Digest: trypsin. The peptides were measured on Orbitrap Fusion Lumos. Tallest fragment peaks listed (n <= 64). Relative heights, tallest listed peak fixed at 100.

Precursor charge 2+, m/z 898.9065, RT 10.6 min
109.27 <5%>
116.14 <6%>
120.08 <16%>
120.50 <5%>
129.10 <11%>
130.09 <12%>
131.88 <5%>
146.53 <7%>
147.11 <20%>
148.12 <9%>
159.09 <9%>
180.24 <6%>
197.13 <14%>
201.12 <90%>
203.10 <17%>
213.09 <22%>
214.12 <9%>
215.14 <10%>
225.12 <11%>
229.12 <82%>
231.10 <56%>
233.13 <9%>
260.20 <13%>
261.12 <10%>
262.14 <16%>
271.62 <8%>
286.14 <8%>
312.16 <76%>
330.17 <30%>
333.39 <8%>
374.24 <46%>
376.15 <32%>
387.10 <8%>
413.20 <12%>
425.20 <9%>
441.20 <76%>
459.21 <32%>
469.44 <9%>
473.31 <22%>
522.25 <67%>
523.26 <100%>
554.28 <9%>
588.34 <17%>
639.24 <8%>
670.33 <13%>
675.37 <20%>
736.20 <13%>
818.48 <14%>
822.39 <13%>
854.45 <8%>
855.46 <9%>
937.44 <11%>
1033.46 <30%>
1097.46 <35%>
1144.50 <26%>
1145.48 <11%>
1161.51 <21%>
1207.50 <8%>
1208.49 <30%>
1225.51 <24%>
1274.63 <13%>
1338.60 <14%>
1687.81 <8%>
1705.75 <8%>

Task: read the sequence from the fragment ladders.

The neutral mass is 1795.798 Da for the 2+ precursor at m/z 898.9065.

From the C-terminus, the y series, with water plus one proton (19.018) as its origin:
y1 147.11: +128.09 = K
y2 260.20: +113.09 = L/I
y3 374.24: +114.04 = N
y4 473.31: +99.07 = V
y5 588.34: +115.03 = D
y6 675.37: +87.03 = S
y7 822.39: +147.02 = M(+15.99)
y9 1097.46: +275.07 = a gap (could be C(+57.02) + D, in either order)
y10 1225.51: +128.05 = Q
y11 1338.60: +113.09 = L/I
End of the y ladder to MH+: 458.21 = a stretch that the mass alone does not identify

The b series is read from the N-terminus and starts from a proton (1.007):
b2 229.12: +228.11 = a gap (could be D + L/I, or E + V, or M + P, in either order)
b3 330.17: +101.05 = T
b4 459.21: +129.04 = E

Combined: [228.11 Da]TELQ[275.07 Da]M(ox)SDVNLK. These steps give only the mass of each gap. L is written for L/I.

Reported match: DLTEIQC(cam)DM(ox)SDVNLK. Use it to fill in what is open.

DL accounts for the 228.11 gap (calc. 228.111).
C(cam)D accounts for the 275.07 gap (calc. 275.058).
The peptide's calculated mass is 1795.797 Da.

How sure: 99%
Assignments: y1-H2O 129.10, y1-NH3 130.09, y1 147.11, internal LT-H2O 197.13, a2 201.12, internal TE-CO 203.10, internal TE-H2O 213.09, internal VN 214.12, internal LT 215.14, b2 229.12, internal TE 231.10, y2 260.20, b3-H2O 312.16, b3 330.17, y3 374.24, b4-H2O 441.20, b4 459.21, y4 473.31, b5-H2O 554.28, y5 588.34, y6 675.37, y7 822.39, y8 937.44, y9-CH4SO 1033.46, y9 1097.46, b10-CH4SO 1145.48, y10-CH4SO 1161.51, y10-H2O 1207.50, y10-NH3 1208.49, y10 1225.51, y11 1338.60